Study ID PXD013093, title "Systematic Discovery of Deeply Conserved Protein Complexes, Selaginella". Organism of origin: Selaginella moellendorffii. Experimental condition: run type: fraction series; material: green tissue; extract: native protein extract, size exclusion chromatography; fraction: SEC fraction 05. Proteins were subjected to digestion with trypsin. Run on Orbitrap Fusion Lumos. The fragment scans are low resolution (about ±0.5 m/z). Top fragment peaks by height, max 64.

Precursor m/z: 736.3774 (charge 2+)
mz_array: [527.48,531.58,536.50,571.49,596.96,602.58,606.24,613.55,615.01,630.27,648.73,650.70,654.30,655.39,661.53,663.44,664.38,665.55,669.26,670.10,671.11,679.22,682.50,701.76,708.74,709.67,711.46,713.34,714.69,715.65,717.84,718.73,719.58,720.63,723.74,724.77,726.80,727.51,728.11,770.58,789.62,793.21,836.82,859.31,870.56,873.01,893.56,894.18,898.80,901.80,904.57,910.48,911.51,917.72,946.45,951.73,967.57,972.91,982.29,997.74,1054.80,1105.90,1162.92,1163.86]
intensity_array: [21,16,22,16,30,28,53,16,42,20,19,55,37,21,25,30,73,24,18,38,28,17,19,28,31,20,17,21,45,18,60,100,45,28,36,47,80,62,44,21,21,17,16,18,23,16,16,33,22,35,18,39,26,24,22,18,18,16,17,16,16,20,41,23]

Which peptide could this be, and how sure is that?
DGHGGFWIALVSGR - 0.99

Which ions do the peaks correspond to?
{"531.58": "y(5)", "571.49": "b(6)", "602.58": "y(6)", "650.70": "y(12) 2+", "679.22": "y(13) 2+", "727.51": "precursor-H2O 2+", "870.56": "b(8)", "901.80": "y(8)", "1054.80": "b(10)", "1105.90": "y(10)", "1162.92": "y(11)", "1163.86": "y(11) M+1"}

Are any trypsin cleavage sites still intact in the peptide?
It has none.

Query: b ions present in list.
b6, b8 and b10.

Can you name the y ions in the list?
y5, y6, y8, y10, y11, y12 and y13.